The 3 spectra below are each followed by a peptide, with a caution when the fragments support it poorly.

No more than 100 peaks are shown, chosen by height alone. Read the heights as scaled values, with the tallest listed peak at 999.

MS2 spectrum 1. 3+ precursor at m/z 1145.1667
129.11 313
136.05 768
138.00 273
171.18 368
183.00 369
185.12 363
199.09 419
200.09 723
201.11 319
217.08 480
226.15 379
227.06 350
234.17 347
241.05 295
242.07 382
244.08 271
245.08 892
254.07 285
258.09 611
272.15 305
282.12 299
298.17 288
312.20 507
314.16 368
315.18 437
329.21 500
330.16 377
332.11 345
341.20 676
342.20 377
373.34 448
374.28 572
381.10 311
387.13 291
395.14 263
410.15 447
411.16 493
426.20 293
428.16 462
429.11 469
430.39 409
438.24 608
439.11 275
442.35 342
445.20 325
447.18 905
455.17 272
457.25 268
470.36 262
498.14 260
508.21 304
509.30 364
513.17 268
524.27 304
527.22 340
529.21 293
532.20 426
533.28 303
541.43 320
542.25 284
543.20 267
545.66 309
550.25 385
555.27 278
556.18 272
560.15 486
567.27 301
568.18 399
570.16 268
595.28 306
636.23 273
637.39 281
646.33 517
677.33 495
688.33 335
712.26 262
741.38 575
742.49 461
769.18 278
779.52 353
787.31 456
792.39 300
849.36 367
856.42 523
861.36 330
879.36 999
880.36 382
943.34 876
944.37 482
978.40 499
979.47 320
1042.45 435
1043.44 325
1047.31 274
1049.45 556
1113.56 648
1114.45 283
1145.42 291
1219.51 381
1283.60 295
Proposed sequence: no confident match

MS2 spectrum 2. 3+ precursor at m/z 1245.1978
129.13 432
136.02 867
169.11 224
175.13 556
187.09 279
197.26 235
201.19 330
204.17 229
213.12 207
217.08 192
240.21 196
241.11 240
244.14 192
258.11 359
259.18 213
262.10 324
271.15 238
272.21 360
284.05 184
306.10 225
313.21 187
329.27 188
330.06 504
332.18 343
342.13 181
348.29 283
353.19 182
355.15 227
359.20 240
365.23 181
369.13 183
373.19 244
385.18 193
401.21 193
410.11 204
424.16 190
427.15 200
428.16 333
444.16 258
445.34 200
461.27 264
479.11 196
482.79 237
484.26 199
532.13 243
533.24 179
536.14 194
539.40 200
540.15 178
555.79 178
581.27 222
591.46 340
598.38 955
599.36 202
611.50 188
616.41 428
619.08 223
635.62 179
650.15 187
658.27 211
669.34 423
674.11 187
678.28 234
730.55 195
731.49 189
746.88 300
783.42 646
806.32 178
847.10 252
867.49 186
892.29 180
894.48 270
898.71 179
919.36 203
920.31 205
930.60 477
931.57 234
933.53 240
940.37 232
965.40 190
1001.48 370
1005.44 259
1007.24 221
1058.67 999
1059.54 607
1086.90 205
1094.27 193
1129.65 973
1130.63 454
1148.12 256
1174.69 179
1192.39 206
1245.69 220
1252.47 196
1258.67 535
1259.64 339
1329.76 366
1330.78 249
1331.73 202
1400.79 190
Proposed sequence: unassigned

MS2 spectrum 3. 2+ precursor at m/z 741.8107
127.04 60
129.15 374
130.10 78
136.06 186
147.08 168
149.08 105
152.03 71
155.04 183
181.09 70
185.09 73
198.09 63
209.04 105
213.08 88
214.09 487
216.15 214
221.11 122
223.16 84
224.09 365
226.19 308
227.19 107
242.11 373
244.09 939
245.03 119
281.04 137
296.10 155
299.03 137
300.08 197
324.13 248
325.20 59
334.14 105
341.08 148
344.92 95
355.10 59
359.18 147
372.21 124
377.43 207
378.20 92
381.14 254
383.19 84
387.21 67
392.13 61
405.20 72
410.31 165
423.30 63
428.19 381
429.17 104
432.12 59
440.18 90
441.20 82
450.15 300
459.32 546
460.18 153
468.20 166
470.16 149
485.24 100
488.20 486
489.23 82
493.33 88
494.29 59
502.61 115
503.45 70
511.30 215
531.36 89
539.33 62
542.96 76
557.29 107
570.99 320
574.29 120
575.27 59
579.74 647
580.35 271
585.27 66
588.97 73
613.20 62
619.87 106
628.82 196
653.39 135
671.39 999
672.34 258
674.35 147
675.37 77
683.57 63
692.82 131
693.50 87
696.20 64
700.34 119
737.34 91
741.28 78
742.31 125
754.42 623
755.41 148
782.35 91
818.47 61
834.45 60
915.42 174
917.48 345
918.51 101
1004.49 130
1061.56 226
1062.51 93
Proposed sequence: [Gln->pyro-Glu]-QDPGSYT[Phospho]PDSKPK (probable, 95%)
Fragment assignments: 147.08 (y1), 244.09 (y2), 372.21 (y3), 459.32 (y4), 574.29 (y5), 671.39 (y6), 628.82 (y11++), 324.13 (b3), 381.14 (b4), 468.20 (b5), 129.15 (y1-H2O), 226.19 (y2-H2O), 557.29 (y5-NH3), 653.39 (y6-H2O), 754.42 (y7-H3PO4), 834.45 (y7-H2O), 917.48 (y8-H3PO4), 1004.49 (y9-H3PO4), 1061.56 (y10-H3PO4), 209.04 (b2-H2O), 450.15 (b5-H2O), 613.20 (b6-H2O), 296.10 (a3), 440.18 (a5), 692.82 (p-H3PO4++), 136.06 (immonium Y), 460.18 (y4 isotope), 575.27 (y5 isotope), 672.34 (y6 isotope), 755.41 (y7-H3PO4 isotope), 918.51 (y8-H3PO4 isotope), 1062.51 (y10-H3PO4 isotope)

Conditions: Organism of origin: Mus musculus. Acquisition instrument: Orbitrap Fusion Lumos. Fragment m/z values are accurate only to about 0.5.